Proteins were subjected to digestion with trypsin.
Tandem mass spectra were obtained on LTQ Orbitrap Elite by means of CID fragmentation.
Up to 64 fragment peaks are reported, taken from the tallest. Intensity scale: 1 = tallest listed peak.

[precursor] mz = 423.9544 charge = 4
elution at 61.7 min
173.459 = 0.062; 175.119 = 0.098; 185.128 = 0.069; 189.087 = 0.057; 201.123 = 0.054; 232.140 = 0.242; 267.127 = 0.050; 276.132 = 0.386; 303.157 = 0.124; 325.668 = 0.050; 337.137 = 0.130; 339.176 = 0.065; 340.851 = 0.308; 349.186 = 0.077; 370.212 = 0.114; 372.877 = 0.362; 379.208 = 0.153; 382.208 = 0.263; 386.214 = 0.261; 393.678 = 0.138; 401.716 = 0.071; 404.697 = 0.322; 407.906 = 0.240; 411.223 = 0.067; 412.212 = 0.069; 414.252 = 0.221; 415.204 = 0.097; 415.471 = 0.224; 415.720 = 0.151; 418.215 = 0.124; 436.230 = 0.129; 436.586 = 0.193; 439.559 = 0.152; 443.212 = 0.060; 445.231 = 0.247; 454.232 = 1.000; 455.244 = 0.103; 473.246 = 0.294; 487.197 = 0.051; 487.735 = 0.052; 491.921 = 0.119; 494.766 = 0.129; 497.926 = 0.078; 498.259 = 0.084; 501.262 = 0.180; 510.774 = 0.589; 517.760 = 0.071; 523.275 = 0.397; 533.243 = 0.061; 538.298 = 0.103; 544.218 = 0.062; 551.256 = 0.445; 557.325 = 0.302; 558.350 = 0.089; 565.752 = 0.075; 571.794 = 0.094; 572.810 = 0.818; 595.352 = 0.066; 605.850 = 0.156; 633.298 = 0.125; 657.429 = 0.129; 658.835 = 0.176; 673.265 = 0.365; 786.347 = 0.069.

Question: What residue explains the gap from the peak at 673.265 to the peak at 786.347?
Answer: Observed 113.082, residue mass 113.084, matched to leucine or isoleucine (L/I).

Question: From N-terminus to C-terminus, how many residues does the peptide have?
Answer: A total of 14 residues.

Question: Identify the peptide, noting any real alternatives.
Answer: VEEEGEIVMVHEHR, 99%

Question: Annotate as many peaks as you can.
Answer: y_1 (175.12) | y_5^2 (339.18) | y_6^2 (404.70) | y_7^2 (454.23) | y_7^3 (303.16) | y_8^2 (510.77) | y_8^3 (340.85) | b_6 (673.27) | b_7 (786.35) | a_2 (201.12)

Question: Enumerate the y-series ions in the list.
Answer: y1, y5, y6, y7 and y8.

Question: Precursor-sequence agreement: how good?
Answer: The calculated m/z is 423.9557, so the error is -3.1 ppm.